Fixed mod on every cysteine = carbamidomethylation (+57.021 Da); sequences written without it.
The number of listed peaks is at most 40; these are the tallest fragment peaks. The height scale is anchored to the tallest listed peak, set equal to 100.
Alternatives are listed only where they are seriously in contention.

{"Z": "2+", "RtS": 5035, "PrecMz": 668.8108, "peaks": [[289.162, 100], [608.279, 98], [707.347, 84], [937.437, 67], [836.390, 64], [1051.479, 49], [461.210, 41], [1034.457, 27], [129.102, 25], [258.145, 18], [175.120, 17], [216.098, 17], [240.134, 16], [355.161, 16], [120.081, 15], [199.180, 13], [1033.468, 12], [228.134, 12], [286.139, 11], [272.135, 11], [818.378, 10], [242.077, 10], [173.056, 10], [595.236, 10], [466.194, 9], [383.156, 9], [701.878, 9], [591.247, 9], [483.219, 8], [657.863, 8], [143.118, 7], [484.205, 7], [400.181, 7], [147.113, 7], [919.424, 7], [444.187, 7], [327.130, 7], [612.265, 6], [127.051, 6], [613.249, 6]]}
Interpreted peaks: imm. F = 120.081, b2+ = 173.056, y1+ = 175.120, NT internal = 216.098, LN internal = 228.134, a3+ = 258.145, y2-NH3+ = 272.135, b3+ = 286.139, y2+ = 289.162, b4-NH3+ = 383.156, b4+ = 400.181, y4-NH3+ = 444.187, y4+ = 461.210, b5-H2O+ = 483.219, b5-NH3+ = 484.205, y5-NH3+ = 591.247, y5+ = 608.279, b6-H2O+ = 612.265, b6-NH3+ = 613.249, y6+ = 707.347, y7-H2O+ = 818.378, y7+ = 836.390, y8-H2O+ = 919.424, y8+ = 937.437, y9-H2O+ = 1033.468, y9-NH3+ = 1034.457, y9+ = 1051.479
Match: N(+0.98)GLNTEVFGDNR (95%)
Formula: C55H85N17O22
Calculated mass: 1335.6055 Da
Precursor mass error: +1.2 ppm
Matched intensity: 84%
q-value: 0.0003
Organism: Helicobacter cinaedi

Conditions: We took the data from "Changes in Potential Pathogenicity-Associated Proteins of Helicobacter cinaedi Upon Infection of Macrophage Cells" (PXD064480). Derived from Helicobacter cinaedi CCUG 18818 = ATCC BAA-847. Sample details: strain: ATCC BAA-847. Proteolytic enzyme: trypsin. Instrument used: Q Exactive HF.